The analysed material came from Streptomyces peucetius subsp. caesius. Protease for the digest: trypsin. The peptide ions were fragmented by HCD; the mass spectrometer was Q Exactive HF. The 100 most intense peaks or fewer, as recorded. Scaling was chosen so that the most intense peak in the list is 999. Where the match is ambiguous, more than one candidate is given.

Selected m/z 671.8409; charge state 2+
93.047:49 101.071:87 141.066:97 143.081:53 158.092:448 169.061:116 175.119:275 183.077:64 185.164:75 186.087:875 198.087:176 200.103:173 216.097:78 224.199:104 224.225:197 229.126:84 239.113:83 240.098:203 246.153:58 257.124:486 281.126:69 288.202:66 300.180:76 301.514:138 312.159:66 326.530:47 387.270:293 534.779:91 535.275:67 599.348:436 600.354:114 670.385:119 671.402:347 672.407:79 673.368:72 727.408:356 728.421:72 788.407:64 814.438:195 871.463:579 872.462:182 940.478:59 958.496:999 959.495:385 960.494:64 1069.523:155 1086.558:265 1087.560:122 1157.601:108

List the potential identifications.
{"NAAQSGSGAPDVIR": "99%"}

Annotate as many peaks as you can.
immonium Q = 101.071; int(AA) = 143.081; a2 = 158.092; b2-NH3 = 169.061; y1 = 175.119; b2 = 186.087; int(QS-H2O) = 198.087; int(AQ) = 200.103; int(QS) = 216.097; a3 = 229.126; b3-H2O = 239.113; b3-NH3 = 240.098; b3 = 257.124; y2 = 288.202; y3 = 387.270; y11-H2O++ = 534.779; y5 = 599.348; y5 iso1 = 600.354; y7 = 727.408; y8 = 814.438; y9 = 871.463; y9 iso1 = 872.462; y10-H2O = 940.478; y10 = 958.496; y10 iso1 = 959.495; y10 iso2 = 960.494; y11-NH3 = 1069.523; y11 = 1086.558; y11 iso1 = 1087.560; y12 = 1157.601

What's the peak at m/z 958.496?
m/z 958.496: y10, the last 10 residues (SGSGAPDVIR), charge 1+.

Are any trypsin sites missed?
Missed sites: 0.

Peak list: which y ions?
y1, y2, y3, y5, y7, y8, y9, y10, y11 and y12.

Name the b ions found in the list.
b2 and b3.